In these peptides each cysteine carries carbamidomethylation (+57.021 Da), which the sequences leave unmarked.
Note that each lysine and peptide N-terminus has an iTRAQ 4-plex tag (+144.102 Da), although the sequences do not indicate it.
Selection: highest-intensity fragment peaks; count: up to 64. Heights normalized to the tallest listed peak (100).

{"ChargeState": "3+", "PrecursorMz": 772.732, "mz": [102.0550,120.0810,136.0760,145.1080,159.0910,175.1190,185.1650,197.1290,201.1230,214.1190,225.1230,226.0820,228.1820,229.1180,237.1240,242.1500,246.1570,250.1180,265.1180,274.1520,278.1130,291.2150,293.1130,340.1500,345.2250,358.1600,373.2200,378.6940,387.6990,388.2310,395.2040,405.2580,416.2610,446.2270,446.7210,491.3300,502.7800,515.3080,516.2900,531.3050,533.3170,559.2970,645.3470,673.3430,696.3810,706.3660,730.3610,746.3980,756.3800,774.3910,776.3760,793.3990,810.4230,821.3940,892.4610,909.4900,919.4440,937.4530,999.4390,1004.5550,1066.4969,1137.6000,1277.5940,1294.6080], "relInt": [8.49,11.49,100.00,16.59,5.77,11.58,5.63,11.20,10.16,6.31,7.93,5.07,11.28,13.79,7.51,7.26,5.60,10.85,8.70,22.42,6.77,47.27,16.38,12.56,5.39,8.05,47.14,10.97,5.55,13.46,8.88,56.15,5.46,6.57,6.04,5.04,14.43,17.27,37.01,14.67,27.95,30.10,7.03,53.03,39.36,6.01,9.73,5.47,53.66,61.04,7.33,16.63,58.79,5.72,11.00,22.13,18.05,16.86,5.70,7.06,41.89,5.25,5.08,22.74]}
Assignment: EVWNTYELDLVNYQNK
Confidence: 99%
Mods: only the fixed ones
Intensity explained: 85%
Source protein: Cytoplasmic dynein 1 heavy chain 1 (Dync1h1, Q9JHU4)
Position in protein: 1466-1481
Taxon: Mus musculus
Precursor neutral mass: 2315.174 Da
Annotation:
102.0550,imm(E)
136.0760,imm(Y)
145.1080,cleaved tag
159.0910,imm(W)
201.1230,int LD-CO
214.1190,int VN
229.1180,int LD
237.1240,int TY-CO
246.1570,a1
250.1180,int NY-CO
265.1180,int TY
274.1520,b1
278.1130,int NY
291.2150,y1
293.1130,int YE
340.1500,int ELD-H2O
345.2250,a2
358.1600,int ELD
373.2200,b2
388.2310,y2-NH3
405.2580,y2
515.3080,y3-H2O
516.2900,y3-NH3
531.3050,a3
533.3170,y3
559.2970,b3
645.3470,a4
673.3430,b4
696.3810,y4
746.3980,a5
756.3800,b5-H2O
774.3910,b5
793.3990,y5-NH3
810.4230,y5
892.4610,y6-NH3
909.4900,y6
919.4440,b6-H2O
937.4530,b6
1066.4969,b7
1137.6000,y8
1294.6080,b9

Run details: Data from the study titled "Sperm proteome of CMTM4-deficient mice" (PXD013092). Source species: Mus musculus. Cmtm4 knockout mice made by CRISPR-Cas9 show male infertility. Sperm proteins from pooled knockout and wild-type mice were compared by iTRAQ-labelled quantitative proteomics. Digestion protease: trypsin. Instrument of acquisition: Q Exactive.